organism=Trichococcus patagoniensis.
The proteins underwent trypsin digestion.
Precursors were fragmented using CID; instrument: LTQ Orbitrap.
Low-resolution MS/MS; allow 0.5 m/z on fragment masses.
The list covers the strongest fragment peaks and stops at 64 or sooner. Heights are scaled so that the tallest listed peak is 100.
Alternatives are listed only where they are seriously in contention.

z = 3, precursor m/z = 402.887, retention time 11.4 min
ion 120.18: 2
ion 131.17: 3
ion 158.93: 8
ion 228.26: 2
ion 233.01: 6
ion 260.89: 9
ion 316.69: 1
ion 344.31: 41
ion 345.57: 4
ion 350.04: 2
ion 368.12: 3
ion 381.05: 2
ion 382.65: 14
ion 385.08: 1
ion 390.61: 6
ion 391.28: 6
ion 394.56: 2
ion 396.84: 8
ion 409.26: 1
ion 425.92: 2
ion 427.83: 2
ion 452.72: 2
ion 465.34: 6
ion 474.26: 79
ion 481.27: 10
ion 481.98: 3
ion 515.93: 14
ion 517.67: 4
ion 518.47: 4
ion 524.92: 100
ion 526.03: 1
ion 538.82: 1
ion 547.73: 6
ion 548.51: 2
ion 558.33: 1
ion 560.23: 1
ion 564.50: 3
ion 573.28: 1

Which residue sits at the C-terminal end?
R, arginine.

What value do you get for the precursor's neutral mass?
Neutral mass: 1205.639 Da; formula: (m/z − 1.00728) × 3.

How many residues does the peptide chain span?
Its length is 13 residues.

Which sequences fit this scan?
{"SASGSSTVGKLGR": 0.99}

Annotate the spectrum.
m/z 345.57: y3
m/z 481.27: y10++
m/z 524.92: y11++
m/z 390.61: b5
m/z 515.93: y11-H2O++
m/z 228.26: b3-H2O